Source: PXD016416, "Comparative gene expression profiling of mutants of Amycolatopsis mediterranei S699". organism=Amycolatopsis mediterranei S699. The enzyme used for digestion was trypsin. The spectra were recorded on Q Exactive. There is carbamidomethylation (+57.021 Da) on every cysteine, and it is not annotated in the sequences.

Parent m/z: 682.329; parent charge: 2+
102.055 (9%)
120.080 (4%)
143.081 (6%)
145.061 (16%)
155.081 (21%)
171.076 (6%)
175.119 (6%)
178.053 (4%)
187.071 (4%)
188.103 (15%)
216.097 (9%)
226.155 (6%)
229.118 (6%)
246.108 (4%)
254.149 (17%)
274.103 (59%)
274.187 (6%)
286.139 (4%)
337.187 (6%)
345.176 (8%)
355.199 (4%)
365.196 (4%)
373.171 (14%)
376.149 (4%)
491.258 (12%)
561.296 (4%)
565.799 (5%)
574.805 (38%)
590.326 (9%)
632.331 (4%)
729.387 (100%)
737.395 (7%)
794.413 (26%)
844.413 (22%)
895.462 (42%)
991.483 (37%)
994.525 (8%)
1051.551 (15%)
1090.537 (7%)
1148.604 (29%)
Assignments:
175.119: y1 +R
274.187: y2 +V
561.296: y5 +TGE
632.331: y6 +A
729.387: y7 +P
365.196: y7(2+)
844.413: y8 +D
991.483: y9 +F
145.061: b2 +SG
274.103: b3 +E
373.171: b4 +V
246.108: a3
345.176: a4
187.071: internal GE
229.118: internal EV
286.139: internal GEV
102.055: imm. E
120.080: imm. F
Possible identities:
1. SGEVFDPATGEVR 99%
Elemental formula: C58H90N16O22 | Bond coverage: 9 of 12